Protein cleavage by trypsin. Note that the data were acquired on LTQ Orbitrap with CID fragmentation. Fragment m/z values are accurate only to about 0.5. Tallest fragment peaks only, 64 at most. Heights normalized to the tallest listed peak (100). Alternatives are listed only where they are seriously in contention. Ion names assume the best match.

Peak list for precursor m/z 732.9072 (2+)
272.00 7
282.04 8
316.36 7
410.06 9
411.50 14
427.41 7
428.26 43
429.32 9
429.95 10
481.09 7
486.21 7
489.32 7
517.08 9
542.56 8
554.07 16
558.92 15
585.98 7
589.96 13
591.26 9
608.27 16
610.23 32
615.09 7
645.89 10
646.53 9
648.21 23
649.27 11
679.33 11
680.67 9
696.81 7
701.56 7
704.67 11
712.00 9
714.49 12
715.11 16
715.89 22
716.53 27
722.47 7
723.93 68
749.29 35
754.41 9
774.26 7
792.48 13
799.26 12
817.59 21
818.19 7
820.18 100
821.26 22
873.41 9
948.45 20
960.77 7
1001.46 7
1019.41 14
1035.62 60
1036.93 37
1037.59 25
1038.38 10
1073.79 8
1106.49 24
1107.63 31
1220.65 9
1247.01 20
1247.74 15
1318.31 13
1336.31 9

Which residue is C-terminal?
K (lysine).

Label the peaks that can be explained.
y4 (428.26); y4 iso1 (429.32); b5 (429.95); a6 (489.32); b6 (517.08); y11++ (554.07); y5 (591.26); y12++ (610.23); y13++ (645.89); y6 (648.21); y6 iso1 (649.27); b8 (716.53); parent-H2O++ (723.93); y7 (749.29); b9-H2O (799.26); y8 (820.18); y8 iso1 (821.26); y9 (948.45); b11-H2O (1019.41); y10 (1035.62); b11 (1037.59); y11 (1106.49); b13 (1247.74)

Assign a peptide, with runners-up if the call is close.
SSALASKATGYPIAK 0.99

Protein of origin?
Carbamoyl-phosphate synthase large subunit (C8U37_11389, A0A2T5IIM5), residues 306 to 320; number of other genes with the same peptide: 1.